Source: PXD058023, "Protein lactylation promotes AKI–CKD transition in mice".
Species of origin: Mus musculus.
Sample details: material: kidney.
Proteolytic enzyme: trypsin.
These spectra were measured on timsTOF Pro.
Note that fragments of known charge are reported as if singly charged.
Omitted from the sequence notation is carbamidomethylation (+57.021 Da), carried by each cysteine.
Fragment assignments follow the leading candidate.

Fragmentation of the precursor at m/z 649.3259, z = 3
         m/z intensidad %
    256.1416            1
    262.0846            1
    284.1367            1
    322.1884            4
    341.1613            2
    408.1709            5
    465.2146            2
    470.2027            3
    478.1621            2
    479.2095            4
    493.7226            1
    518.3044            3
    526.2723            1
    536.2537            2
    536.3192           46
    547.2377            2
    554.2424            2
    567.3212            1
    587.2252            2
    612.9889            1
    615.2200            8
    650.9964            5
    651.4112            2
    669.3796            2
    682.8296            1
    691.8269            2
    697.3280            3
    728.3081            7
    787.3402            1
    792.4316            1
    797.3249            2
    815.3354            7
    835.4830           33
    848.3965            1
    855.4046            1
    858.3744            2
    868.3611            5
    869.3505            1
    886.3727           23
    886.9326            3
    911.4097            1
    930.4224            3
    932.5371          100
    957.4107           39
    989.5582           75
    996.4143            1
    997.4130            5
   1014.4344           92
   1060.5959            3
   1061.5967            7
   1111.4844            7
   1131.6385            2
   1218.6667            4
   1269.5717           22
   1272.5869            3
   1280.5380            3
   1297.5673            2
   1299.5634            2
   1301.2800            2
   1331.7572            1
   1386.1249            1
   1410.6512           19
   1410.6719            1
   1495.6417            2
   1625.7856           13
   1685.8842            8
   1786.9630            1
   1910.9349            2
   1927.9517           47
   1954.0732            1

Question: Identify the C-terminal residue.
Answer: Arginine, R.

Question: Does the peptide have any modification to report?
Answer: Yes. Modification list: hydroxyisobutyrylation on K14.

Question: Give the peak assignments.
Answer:
b2+	262.0846
y2+	322.1884
int(GPW)	341.1613
b7++	408.1709
b9-H2O++	470.2027
b4+	478.1621
b9++	479.2095
y3+	536.3192
b11-H2O++	547.2377
a5+	587.2252
b5+	615.2200
b6+	728.3081
a7+	787.3402
b7-H2O+	797.3249
b7+	815.3354
y5+	835.4830
a8+	858.3744
b8-H2O+	868.3611
b8+	886.3727
y6+	932.5371
b9+	957.4107
y7+	989.5582
b10-H2O+	996.4143
b10+	1014.4344
y8+	1060.5959
b11+	1111.4844
y9+	1131.6385
y10+	1218.6667
a12+	1269.5717
b12+	1297.5673
y11+	1331.7572
b13+	1410.6512

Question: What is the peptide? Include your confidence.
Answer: CTTDHISAAGPWLK[+86.0368]FR
Chance of being right: 90%
Other possibilities: n/a

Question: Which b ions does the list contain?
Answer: b2, b4, b5, b6, b7, b8, b9, b10, b11, b12 and b13.

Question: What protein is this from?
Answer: Aconitate hydratase, mitochondrial (Aco2, Q99KI0), residues 592 to 607.

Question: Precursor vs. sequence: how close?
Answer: The error is +2.2 ppm, given a calculated m/z of 649.3245.

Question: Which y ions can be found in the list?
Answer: y2, y3, y5, y6, y7, y8, y9, y10 and y11.